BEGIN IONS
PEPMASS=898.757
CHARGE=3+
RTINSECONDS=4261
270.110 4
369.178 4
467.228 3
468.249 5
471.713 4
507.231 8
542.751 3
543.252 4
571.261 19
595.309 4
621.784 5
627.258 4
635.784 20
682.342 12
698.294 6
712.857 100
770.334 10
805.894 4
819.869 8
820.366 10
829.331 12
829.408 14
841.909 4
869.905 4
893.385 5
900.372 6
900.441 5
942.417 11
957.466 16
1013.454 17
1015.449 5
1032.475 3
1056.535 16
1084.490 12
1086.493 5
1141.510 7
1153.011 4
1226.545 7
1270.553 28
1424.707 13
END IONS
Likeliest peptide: unassigned
Precursor neutral mass: 2693.249 Da

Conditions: The sample is from Adineta vaga. Conditions of this sample: material: whole animal soluble protein extract. The protein sample was treated with trypsin for digestion. Instrument = timsTOF Pro.